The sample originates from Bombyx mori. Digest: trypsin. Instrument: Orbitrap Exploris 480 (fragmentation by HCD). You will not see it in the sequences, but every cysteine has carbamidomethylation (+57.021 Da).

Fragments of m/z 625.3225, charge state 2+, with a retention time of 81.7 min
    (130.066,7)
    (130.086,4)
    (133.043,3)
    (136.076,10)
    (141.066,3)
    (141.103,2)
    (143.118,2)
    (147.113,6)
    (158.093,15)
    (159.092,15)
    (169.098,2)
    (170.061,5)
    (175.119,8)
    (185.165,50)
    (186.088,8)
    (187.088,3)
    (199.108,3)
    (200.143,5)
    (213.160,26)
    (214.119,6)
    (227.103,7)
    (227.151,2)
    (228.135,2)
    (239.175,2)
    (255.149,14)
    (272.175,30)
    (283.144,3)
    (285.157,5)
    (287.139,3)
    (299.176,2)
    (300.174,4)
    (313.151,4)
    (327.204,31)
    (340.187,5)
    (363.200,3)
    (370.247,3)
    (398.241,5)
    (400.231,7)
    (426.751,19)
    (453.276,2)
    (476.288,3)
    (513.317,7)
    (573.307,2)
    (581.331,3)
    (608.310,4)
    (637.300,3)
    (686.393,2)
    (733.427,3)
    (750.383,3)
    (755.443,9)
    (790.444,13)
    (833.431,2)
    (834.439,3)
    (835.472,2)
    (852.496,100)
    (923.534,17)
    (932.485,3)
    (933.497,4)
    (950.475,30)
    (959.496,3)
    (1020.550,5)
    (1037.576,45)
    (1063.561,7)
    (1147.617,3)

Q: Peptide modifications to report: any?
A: No modifications to list.

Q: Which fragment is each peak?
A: 175.119 y_1 | 363.200 y_3 | 476.288 y_4 | 733.427 y_7 | 790.444 y_8 | 950.475 y_9 | 1063.561 y_10 | 300.174 b_2 | 158.093 y_1-NH3 | 272.175 a_2 | 133.043 immonium C(cam) | 159.092 immonium W

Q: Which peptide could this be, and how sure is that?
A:
1) WLCGGSLITSR | 0.99
Probable co-eluting peptide: LVNAPELLQPR [z=2] - 213.160 b_2 | 327.204 b_3 | 398.241 b_4 | 400.231 y_3 | 513.317 y_4 | 755.443 y_6 | 852.496 y_7 | 923.534 y_8 | 1037.576 y_9